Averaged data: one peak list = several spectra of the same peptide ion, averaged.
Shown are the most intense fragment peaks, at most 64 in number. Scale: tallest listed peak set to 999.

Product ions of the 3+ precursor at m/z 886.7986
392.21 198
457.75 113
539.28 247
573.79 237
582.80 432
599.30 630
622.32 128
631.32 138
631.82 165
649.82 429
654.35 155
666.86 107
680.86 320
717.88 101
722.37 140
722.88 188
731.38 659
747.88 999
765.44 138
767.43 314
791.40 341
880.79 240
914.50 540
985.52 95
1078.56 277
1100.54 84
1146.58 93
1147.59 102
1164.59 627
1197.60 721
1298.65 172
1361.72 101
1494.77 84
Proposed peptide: SRPVVDLFYSPVTPDGYFLISASK
Estimated confidence: 99%
PTMs: none
Chemical formula: C125H188N28O36
Theoretical neutral mass: 2657.3741 Da
What each peak is: 747.88 y14^2 | 1197.60 y11 | 731.38 b13^2 | 599.30 y11^2 | 1164.59 b10 | 914.50 b8 | 582.80 b10^2 | 649.82 y12^2 | 791.40 y15^2 | 680.86 b12^2 | 767.43 b7 | 539.28 b9^2 | 880.79 parent-H2O^3 | 573.79 b10-H2O^2 | 392.21 y4 | 722.88 b13-H2O^2 isotope | 1298.65 y12 | 631.82 b11^2 isotope | 654.35 b6 | 722.37 b13-H2O^2 | 765.44 y7 | 631.32 b11^2 | 622.32 b11-H2O^2 | 457.75 b8^2 | 1147.59 b10-H2O isotope | 985.52 y9 | 1146.58 b10-H2O | 1494.77 y14 | 1100.54 y10

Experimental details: Sample origin: Zea mays. Which fragmentation method? CID.